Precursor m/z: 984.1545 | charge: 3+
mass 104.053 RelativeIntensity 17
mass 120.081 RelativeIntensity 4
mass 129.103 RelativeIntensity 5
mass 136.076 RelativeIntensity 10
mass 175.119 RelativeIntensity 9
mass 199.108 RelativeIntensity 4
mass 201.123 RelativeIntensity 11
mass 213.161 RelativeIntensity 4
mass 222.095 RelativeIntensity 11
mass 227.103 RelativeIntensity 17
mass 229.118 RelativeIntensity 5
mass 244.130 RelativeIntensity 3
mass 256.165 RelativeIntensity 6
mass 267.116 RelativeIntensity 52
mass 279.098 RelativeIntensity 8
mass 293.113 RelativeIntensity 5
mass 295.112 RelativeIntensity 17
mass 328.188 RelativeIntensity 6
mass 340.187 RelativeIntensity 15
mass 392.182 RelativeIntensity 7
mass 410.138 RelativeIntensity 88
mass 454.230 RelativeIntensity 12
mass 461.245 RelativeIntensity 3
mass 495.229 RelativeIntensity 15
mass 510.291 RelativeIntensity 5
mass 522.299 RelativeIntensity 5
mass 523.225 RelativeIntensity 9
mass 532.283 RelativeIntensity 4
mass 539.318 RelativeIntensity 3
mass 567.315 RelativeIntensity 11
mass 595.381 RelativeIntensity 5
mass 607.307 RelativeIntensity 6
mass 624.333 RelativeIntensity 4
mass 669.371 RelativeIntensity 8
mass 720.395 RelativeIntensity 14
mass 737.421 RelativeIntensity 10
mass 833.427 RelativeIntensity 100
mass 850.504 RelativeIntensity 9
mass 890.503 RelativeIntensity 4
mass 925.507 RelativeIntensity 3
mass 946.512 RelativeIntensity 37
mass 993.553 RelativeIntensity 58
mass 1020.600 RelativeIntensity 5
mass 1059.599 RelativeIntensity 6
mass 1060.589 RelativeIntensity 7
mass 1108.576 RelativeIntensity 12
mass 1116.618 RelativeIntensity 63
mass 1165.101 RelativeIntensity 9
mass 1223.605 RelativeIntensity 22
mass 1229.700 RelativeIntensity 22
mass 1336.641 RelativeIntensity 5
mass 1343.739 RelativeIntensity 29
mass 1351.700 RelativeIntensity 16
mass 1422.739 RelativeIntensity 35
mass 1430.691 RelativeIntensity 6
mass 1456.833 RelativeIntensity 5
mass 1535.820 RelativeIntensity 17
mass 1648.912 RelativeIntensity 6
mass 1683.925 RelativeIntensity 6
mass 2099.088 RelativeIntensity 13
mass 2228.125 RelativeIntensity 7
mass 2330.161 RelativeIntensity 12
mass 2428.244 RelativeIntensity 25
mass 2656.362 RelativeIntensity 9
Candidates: {"MYDIVTEGTYEIIAKDDPNIFAYLR": "low", "MYDIVTEGTYELIAKDDPNIFAYLR": "low"}
Neutral mass: 2949.442 Da
Peak labels (best match): immonium M 104.05, immonium F 120.08, immonium Y 136.08, y1 175.12, internal-VT 201.12, internal-IV 213.16, internal-DI 229.12, internal-KD 244.13, a2 267.12, internal-YD 279.10, internal-YE 293.11, b2 295.11, internal-DIV 328.19, internal-YDI 392.18, b3 410.14, a4 495.23, y4 522.30, b4 523.23, y5 669.37, y8 993.55, y9 1108.58, y20^2 1165.10, y10 1223.61, y11 1351.70, y12 1422.74, y13 1535.82, y14 1648.91, y18 2099.09, y19 2228.13, y21 2428.24, y23 2656.36

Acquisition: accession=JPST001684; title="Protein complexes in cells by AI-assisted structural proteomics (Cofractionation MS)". Sample: Bacillus subtilis subsp. subtilis str. 168. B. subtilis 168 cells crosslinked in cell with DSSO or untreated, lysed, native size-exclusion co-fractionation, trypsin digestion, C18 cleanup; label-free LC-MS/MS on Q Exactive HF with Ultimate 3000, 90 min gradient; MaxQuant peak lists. Peptides were generated by digestion with trypsin.